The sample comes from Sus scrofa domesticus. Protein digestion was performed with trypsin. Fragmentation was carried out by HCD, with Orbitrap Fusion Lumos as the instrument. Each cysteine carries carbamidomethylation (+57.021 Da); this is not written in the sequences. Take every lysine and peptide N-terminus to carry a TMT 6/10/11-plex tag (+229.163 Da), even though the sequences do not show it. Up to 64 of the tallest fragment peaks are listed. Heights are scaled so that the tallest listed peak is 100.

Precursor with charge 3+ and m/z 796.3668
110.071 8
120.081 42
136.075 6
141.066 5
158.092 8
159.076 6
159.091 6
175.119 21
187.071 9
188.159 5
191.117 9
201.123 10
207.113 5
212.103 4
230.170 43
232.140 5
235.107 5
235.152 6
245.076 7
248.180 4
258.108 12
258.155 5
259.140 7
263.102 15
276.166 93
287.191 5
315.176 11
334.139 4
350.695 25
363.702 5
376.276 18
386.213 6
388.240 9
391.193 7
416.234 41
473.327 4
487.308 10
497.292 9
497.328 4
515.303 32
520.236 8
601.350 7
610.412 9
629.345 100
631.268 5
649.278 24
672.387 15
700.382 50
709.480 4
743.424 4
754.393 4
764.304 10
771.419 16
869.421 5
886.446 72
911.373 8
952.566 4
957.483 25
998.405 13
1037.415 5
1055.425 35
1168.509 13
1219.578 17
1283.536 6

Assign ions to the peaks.
y1 +R (175.12) | y2 +T (276.17) | y3 +D (391.19) | y4 +E (520.24) | y5 +E (649.28) | y6 +D (764.30) | y7 +F (911.37) | y8 +S (998.41) | y9 +G (1055.43) | y10 +I (1168.51) | y11 +D (1283.54) | b1 +G (287.19) | b2 +E (416.23) | b3 +V (515.30) | b4 +N (629.35) | b5 +A (700.38) | b6 +A (771.42) | b7 +D (886.45) | b8 +A (957.48) | b10 +FD (1219.58) | y1-NH3 (158.09) | y2-H2O (258.16) | y2-NH3 (259.14) | y5-H2O (631.27) | y9-H2O (1037.42) | b3-H2O (497.29) | b6-NH3 (754.39) | b7-NH3 (869.42) | a2 (388.24) | a3 (487.31) | a4 (601.35) | a5 (672.39) | a6 (743.42) | int. AD-CO (159.08) | int. AD (187.07) | int. SF-CO (207.11) | int. SF (235.11) | int. DE (245.08) | int. AAD (258.11) | int. FD (263.10) | int. DAF (334.14) | imm. F (120.08) | whole tag (230.17)

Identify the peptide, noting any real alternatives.
GEVNAADAFDIGSFDEEDTR
Est. probability: 99%

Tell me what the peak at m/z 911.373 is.
The annotation at m/z 911.373 is y7, which stands for the last 7 residues (FDEEDTR), charge 1+.